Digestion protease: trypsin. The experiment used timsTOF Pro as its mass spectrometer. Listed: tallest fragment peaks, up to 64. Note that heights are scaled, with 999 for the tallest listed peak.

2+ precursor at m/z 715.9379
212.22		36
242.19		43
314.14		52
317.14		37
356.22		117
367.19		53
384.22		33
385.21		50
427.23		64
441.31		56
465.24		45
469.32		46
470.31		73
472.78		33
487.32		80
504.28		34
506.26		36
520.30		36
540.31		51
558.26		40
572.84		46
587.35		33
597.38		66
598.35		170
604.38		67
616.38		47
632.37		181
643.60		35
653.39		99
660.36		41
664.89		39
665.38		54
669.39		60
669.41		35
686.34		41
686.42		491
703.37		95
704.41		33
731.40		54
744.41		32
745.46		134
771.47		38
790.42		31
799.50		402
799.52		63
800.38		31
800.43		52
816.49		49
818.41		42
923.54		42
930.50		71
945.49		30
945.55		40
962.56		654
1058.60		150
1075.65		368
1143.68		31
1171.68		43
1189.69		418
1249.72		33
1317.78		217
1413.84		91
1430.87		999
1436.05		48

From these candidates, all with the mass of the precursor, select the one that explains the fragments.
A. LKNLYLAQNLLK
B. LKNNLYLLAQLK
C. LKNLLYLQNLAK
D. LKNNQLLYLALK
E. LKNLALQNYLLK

Result: A, LKNLYLAQNLLK.

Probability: 99%
Matched peaks: y(4) = 487.32, y(6) = 686.42, y(7) = 799.50, y(8) = 962.56, y(9) = 1075.65, y(10) = 1189.69, y(11) = 1317.78, b(2) = 242.19, b(3) = 356.22, b(4) = 469.32, b(5) = 632.37, b(6) = 745.46, b(7) = 816.49, b(8)^2 = 472.78, b(9) = 1058.60, b(10) = 1171.68, y(5)-NH3 = 598.35, y(6)-NH3 = 669.39, a(4) = 441.31, a(5) = 604.38, a(10) = 1143.68, precursor = 1430.87, int AQN = 314.14, int LAQN = 427.23, int NLYL = 504.28